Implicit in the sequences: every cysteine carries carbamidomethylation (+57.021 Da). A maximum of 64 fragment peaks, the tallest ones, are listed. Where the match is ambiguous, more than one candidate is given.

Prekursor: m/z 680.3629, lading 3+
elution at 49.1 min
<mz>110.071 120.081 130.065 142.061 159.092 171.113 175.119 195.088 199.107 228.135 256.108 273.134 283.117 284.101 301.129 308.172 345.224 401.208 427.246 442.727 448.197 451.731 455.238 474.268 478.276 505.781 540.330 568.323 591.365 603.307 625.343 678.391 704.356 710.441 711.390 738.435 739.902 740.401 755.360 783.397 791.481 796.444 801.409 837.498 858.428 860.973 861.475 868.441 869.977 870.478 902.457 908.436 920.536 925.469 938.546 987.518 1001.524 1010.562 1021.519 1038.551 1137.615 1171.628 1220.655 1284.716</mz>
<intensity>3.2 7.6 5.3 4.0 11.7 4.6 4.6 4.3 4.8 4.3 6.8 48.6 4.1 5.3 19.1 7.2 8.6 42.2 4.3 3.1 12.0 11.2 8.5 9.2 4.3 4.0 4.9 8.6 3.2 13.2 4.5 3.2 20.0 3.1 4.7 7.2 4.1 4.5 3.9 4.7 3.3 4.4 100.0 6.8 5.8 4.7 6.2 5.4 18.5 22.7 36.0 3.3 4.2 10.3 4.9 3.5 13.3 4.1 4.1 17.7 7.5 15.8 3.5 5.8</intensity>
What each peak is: 175.12 y1 +R, 345.22 y3 +GL, 474.27 y4 +E, 603.31 y5 +E, 704.36 y6 +T, 801.41 y7 +P, 401.21 y7++, 902.46 y8 +T, 451.73 y8++, 1001.52 y9 +V, 1171.63 y11 +GL, 1284.72 y12 +L, 711.39 y13++ +H, 739.90 y14++ +G, 796.44 y15++ +L, 869.98 y16++ +F, 301.13 b2 +NW, 448.20 b3 +F, 755.36 b6 +LGH, 868.44 b7 +L, 925.47 b8 +G, 1038.55 b9 +L, 1137.62 b10 +V, 442.73 y8-H2O++, 860.97 y16-H2O++, 283.12 b2-H2O, 284.10 b2-NH3, 908.44 b8-NH3, 1021.52 b9-NH3, 1220.66 b11-H2O, 273.13 a2, 1010.56 a9, 171.11 internal LG, 195.09 internal GH, 199.11 internal TP, 308.17 internal LGH, 455.24 internal FLGH, 110.07 H immonium, 120.08 F immonium, 159.09 W immonium, 740.40 y14++ isotope, 861.48 y16-H2O++ isotope, 870.48 y16++ isotope
ID: NWFLGHLGLVTPTEEGLR (prob. 99%)
Molecular formula: C94H143N25O26; Error: +1.6 ppm; Share of listed intensity explained: 85%; Cleavages seen: 15 of 17; Cleavage: one end was not made by the enzyme; Residues whose order the peaks leave open: N1-W2, G16-L17

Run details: Spectra from Orbitrap Fusion ETD, fragmentation method HCD. Material: synthetic peptides.